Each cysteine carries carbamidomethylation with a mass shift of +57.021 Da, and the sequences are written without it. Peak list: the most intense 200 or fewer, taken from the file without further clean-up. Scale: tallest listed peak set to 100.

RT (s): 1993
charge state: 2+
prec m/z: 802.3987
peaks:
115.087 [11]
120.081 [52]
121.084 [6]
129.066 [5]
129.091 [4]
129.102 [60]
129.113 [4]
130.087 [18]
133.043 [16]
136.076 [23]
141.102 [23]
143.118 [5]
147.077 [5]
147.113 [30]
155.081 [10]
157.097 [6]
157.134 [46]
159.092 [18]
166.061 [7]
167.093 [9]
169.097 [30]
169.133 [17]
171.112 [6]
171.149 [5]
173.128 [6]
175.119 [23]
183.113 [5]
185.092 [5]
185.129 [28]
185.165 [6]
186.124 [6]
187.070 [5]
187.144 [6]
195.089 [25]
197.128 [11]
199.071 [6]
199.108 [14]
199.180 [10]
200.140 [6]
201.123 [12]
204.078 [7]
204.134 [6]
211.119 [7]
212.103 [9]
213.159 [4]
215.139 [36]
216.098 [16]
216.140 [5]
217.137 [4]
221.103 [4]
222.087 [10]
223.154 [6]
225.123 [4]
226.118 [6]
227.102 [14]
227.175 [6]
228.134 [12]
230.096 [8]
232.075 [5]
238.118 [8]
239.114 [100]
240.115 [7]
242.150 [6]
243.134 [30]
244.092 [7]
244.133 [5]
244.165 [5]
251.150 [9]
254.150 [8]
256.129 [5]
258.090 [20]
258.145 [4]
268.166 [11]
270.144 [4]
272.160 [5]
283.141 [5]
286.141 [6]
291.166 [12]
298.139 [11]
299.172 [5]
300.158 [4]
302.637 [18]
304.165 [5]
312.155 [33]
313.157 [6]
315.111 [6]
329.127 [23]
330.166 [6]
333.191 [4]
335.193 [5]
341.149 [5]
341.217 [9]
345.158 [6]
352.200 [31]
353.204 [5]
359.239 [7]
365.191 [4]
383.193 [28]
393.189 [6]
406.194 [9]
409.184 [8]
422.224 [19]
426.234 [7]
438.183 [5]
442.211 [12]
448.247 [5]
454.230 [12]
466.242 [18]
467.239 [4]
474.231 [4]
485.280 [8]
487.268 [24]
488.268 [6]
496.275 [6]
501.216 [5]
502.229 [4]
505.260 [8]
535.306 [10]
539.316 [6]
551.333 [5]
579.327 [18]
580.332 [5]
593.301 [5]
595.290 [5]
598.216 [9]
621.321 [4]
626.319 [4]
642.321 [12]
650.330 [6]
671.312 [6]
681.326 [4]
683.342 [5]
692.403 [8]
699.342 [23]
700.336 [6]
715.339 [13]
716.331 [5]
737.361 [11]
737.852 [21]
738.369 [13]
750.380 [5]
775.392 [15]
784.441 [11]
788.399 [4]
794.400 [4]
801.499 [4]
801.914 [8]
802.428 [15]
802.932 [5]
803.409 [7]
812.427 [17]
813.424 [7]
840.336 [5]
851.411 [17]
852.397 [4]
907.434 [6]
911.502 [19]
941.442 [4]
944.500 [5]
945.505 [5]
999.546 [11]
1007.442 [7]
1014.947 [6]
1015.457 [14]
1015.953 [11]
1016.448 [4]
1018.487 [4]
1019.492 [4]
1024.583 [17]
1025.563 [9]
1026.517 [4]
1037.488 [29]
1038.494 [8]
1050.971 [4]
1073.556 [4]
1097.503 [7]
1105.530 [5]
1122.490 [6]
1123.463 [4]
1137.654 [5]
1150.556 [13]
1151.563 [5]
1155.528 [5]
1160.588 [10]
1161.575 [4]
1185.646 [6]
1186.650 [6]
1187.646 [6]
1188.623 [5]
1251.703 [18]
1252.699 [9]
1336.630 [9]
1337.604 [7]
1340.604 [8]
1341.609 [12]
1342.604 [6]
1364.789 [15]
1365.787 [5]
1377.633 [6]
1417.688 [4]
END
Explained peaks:
147.113  y1 +K
335.193  y3 +ST
422.224  y4 +S
535.306  y5 +I
650.330  y6 +D
737.361  y7 +S
851.411  y8 +N
1037.488  y9 +W
1336.630  y12 +DAL
169.097  b2 +AP
268.166  b3 +V
383.193  b4 +D
454.230  b5 +A
129.102  y1-H2O
130.087  y1-NH3
1417.688  y13-H2O
141.102  a2
426.234  a5
159.092  immonium W
1038.494  y9 iso1
Assignment: APVDALWNSDISSTK
Confidence in the match: 0.99
Alternatives: n/a
Calculated monoisotopic mass: 1602.7890 Da | Share of listed intensity explained: 17% | Bonds covered: 12 of 14 | Species: Echinococcus multilocularis | Measured neutral mass: 1602.783 Da | Residues the ladder does not order: A1-P2, S13-T14

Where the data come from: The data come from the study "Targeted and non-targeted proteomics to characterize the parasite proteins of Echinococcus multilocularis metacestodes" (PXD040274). Source species: Echinococcus multilocularis. The study characterises the proteome of in vitro grown Echinococcus multilocularis metacestodes, comparing vesicle tissue, vesicle fluid and conditioned culture medium, plus vesicle fluid from infected mice, and uses targeted proteomics to follow uptake of HA-tagged antigen B subunits. Experimental condition: material: metacestode vesicle tissue; method: nanoLC C18, Q Exactive, data-dependent label-free. The protease used was trypsin. How were the ions fragmented? By HCD.